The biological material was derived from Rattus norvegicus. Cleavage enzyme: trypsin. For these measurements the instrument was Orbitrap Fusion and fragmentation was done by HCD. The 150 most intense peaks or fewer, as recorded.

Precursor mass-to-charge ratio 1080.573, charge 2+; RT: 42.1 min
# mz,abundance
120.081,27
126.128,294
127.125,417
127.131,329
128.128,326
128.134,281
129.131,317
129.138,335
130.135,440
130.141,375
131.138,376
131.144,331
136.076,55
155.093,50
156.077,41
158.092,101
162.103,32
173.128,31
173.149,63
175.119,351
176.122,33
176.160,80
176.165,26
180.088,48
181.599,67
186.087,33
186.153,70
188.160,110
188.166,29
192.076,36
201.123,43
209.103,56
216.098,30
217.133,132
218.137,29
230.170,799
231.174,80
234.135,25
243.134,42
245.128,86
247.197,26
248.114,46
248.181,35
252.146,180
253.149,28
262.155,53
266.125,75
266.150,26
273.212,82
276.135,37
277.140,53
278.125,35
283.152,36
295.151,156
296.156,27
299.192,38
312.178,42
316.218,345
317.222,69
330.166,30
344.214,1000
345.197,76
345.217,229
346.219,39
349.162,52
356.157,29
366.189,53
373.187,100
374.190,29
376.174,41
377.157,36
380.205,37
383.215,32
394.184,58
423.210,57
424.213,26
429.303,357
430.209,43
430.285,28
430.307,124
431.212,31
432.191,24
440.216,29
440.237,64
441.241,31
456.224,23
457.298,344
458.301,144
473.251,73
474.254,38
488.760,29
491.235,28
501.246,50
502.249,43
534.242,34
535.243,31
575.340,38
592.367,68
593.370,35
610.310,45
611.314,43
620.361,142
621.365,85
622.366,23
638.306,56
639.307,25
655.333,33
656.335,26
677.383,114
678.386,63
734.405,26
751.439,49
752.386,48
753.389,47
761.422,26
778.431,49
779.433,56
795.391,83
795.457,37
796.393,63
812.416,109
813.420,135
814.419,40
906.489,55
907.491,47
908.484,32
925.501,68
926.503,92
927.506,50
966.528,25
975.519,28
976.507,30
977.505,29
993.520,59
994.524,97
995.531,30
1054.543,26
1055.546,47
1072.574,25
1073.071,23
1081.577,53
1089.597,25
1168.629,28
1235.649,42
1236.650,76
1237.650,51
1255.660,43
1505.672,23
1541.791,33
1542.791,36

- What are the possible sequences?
  1) (+229.16)-NLYGTQSLELPFQGAHR	secure, 99%

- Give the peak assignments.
  175.119 -> y1 +R | 312.178 -> y2 +H | 383.215 -> y3 +A | 440.237 -> y4 +G | 812.416 -> y7 +PFQ | 925.501 -> y8 +L | 1054.543 -> y9 +E | 344.214 -> b1 +(+229.16)-N | 457.298 -> b2 +L | 620.361 -> b3 +Y | 677.383 -> b4 +G | 778.431 -> b5 +T | 906.489 -> b6 +Q | 993.520 -> b7 +S | 1235.649 -> b9 +LE | 158.092 -> y1-NH3 | 295.151 -> y2-NH3 | 366.189 -> y3-NH3 | 423.210 -> y4-NH3 | 795.391 -> y7-NH3 | 1236.650 -> y11-H2O | 975.519 -> b7-H2O | 316.218 -> a1 | 429.303 -> a2 | 592.367 -> a3 | 173.128 -> internal SL-CO | 186.087 -> internal QG | 201.123 -> internal SL | 209.103 -> internal AH | 216.098 -> internal QS | 217.133 -> internal PF-CO | 243.134 -> internal LE | 245.128 -> internal PF | 266.125 -> internal GAH | 276.135 -> internal FQ | 330.166 -> internal SLE | 373.187 -> internal PFQ | 394.184 -> internal QGAH | 430.209 -> internal PFQG | 501.246 -> internal PFQGA | 638.306 -> internal PFQGAH | 120.081 -> immonium F | 136.076 -> immonium Y | 230.170 -> whole tag | 126.128 -> reporter ion | 127.125 -> reporter ion | 127.131 -> reporter ion | 128.128 -> reporter ion | 128.134 -> reporter ion | 129.131 -> reporter ion | 129.138 -> reporter ion | 130.135 -> reporter ion | 130.141 -> reporter ion | 131.138 -> reporter ion | 131.144 -> reporter ion | 176.122 -> y1 iso1 | 218.137 -> internal PF-CO iso1 | 231.174 -> whole tag iso1 | 296.156 -> y2-NH3 iso1 | 317.222 -> a1 iso1 | 345.217 -> b1 iso1 | 346.219 -> b1 iso2 | 374.190 -> internal PFQ iso1 | 424.213 -> y4-NH3 iso1 | 430.307 -> a2 iso1 | 441.241 -> y4 iso1 | 458.301 -> b2 iso1 | 593.370 -> a3 iso1 | 621.365 -> b3 iso1 | 622.366 -> b3 iso2 | 639.307 -> internal PFQGAH iso1 | 678.386 -> b4 iso1 | 796.393 -> y7-NH3 iso1 | 907.491 -> b6 iso1 | 1237.650 -> y11-H2O iso1